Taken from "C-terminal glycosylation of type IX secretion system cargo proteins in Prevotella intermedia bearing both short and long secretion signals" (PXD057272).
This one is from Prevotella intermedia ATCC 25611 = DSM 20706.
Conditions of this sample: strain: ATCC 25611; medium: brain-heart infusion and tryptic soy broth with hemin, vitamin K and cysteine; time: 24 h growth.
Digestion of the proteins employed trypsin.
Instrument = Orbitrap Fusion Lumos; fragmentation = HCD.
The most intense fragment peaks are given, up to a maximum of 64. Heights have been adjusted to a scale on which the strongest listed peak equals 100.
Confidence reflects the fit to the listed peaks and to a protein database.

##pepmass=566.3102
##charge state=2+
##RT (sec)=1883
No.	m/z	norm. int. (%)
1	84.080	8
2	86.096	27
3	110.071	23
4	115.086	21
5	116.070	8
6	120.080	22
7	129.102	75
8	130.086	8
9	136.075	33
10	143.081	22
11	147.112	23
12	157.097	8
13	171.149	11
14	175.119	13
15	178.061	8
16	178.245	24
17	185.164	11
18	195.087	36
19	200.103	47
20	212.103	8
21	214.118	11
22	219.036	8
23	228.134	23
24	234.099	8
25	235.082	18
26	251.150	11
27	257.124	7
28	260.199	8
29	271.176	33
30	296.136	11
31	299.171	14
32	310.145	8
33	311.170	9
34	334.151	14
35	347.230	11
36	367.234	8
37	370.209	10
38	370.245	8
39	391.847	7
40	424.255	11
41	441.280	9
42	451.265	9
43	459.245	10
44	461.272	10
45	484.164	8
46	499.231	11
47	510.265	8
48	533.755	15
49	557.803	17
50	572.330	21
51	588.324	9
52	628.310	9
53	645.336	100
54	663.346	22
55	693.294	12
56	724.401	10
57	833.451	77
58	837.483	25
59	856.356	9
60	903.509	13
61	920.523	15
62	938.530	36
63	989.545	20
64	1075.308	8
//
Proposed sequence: AAGVGLW[Oxidation]NSIK - 0.45; else AAGVGIW[Oxidation]NSIK - 0.45
The sequence fits with Ile and with Leu.
Observed mass: 1130.606 Da
Annotation for the leading candidate:
mz,ion
147.112,y1
260.199,y2
347.230,y3
461.272,y4
663.346,y5
833.451,y7
989.545,y9
143.081,b2
200.103,b3
299.171,b4
129.102,y1-18
130.086,y1-17
645.336,y5-18
451.265,b6-18
115.086,a2
271.176,a4
557.803,precursor-17^2
214.118,int. GVG
228.134,int. AGV
84.080,Imm-K-17
86.096,Imm-L/I